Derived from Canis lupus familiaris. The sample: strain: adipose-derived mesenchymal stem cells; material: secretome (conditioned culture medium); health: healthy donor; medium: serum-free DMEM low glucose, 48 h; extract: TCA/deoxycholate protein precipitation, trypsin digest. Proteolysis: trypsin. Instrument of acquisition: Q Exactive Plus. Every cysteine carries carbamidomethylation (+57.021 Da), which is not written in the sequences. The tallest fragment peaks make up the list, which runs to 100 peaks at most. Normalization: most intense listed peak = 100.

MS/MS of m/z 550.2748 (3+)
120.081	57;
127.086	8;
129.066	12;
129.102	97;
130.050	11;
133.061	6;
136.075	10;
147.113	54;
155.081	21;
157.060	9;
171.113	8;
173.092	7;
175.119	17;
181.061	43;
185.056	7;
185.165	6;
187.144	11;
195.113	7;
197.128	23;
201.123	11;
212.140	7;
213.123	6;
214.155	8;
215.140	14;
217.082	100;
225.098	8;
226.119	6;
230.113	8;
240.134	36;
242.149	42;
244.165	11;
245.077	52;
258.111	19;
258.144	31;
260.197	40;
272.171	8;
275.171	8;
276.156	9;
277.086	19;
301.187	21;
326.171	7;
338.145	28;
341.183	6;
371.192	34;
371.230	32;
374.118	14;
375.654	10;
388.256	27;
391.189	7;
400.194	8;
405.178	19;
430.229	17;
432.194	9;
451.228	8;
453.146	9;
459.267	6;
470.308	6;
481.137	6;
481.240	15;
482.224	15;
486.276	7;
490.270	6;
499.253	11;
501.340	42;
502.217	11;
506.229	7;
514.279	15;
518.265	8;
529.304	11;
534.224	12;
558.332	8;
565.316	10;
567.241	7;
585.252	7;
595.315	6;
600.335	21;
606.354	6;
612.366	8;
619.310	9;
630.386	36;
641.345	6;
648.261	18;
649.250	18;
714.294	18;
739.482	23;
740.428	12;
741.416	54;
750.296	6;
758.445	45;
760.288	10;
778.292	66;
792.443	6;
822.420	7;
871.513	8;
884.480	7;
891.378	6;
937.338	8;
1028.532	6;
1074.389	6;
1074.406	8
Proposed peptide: DEEKM[Oxidation]EIQEIQLK
Posterior probability: 50%
Other candidates: DEEKM[Oxidation]ELQEIQLK, 50%
I/L variants: identical fragment masses.
Precursor neutral mass: 1647.803 Da
Peaks accounted for (top candidate): 129.102 is y1-18 | 147.113 is y1 | 217.082 is a2 | 245.077 is b2 | 260.197 is y2 | 371.192 is int EIQ | 371.230 is y3-17 | 374.118 is b3 | 388.256 is y3 | 405.178 is int EKM[Oxidation] | 499.253 is int QEIQ | 501.340 is y4 | 502.217 is b4 | 518.265 is int KM[Oxidation]EI | 534.224 is int EEKM[Oxidation] | 585.252 is b5-64 | 612.366 is y5-18 | 630.386 is y5 | 649.250 is b5 | 714.294 is b6-64 | 740.428 is y6-18 | 741.416 is y6-17 | 750.296 is a6 | 758.445 is y6 | 760.288 is b6-18 | 778.292 is b6 | 891.378 is b7